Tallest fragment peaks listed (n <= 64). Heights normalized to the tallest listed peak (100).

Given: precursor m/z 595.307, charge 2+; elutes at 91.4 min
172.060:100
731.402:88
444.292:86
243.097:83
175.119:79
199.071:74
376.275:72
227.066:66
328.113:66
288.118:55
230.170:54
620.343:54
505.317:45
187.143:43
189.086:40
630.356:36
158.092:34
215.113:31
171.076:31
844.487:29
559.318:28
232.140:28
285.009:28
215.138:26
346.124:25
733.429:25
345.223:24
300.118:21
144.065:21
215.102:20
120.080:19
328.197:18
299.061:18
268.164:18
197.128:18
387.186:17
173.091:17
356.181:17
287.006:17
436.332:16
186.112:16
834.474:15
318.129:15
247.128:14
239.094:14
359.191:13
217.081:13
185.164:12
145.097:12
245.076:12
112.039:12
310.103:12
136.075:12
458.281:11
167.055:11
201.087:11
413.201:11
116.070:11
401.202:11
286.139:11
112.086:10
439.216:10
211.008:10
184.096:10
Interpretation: (ac)-SDTLTADVIGR
Posterior probability: 99%
PTMs: acetylation on the N-terminus
Monoisotopic mass: 1188.5986 Da
Backbone bonds with an ion: 9 of 10
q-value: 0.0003
Protein: Tubulin-specific chaperone E (TBCE, Q15813)
Taxon: Homo sapiens
Order taken from the database: S1-D2
Fragment annotation:
172.060:100 ?
731.402:88 y7
444.292:86 y4
243.097:83 ?
175.119:79 y1
199.071:74 ?
376.275:72 ?
227.066:66 b2-H2O
328.113:66 b3-H2O
288.118:55 TAD internal
230.170:54 ?
620.343:54 ?
505.317:45 ?
187.143:43 ?
189.086:40 ?
630.356:36 y6
158.092:34 y1-NH3
215.113:31 y2-NH3
171.076:31 ?
844.487:29 y8
559.318:28 y5
232.140:28 y2
285.009:28 ?
215.138:26 ?
346.124:25 b3
733.429:25 ?
345.223:24 y3
300.118:21 ?
144.065:21 ?
215.102:20 ?
120.080:19 ?
328.197:18 y3-NH3
299.061:18 ?
268.164:18 ?
197.128:18 ?
387.186:17 TADV internal
173.091:17 ?
356.181:17 ?
287.006:17 ?
436.332:16 ?
186.112:16 ?
834.474:15 ?
318.129:15 a3
247.128:14 ?
239.094:14 ?
359.191:13 ?
217.081:13 a2
185.164:12 ?
145.097:12 ?
245.076:12 b2
112.039:12 ?
310.103:12 ?
136.075:12 ?
458.281:11 ?
167.055:11 ?
201.087:11 ?
413.201:11 ?
116.070:11 ?
401.202:11 LTAD internal
286.139:11 ADV internal
112.086:10 R-NH3 immonium
439.216:10 ?
211.008:10 ?
184.096:10 ?

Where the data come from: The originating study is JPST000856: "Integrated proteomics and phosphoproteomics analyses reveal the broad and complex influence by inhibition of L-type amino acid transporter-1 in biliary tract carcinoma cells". Derived from Homo sapiens. Recorded for this sample: strain: KKU-213; material: biliary tract cancer cells; extract: whole proteome. Digestion was done with trypsin. Acquisition was done on Q Exactive.